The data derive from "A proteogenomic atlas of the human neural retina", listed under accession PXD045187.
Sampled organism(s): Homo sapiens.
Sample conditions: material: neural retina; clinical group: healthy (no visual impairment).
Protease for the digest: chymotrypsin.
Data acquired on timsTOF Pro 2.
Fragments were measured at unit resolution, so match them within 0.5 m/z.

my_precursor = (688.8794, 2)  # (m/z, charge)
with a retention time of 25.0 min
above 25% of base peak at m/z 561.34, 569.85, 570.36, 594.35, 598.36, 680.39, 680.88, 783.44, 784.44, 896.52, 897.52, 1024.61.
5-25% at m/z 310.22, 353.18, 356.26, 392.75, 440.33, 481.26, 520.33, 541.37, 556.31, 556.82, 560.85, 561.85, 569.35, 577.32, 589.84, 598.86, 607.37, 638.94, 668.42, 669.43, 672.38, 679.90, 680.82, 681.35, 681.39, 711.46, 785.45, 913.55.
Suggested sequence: GRLLEVDLKNGY
Reliability: 99%
Alternatives: none
Calculated monoisotopic mass: 1375.7460 Da | Matched intensity: 49% | Backbone bonds with an ion: 8 of 11 | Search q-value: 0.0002 | Protein match: Serine/arginine-rich splicing factor 6 (SRSF6, Q13247) | Position in protein: 26-37 | Neutral mass: 1375.744 Da | Stretches of unproven order: G1-L4
Fragment matches: {"310.22": "b3-NH3", "353.18": "y3", "440.33": "b4", "481.26": "y4", "541.37": "a5", "569.35": "b5", "569.85": "b10 2+", "577.32": "y5-NH3", "594.35": "y5", "598.36": "b11 2+", "668.42": "b6", "679.90": "precursor-H2O 2+", "783.44": "b7", "784.44": "b7 iso1", "896.52": "b8", "1024.61": "b9"}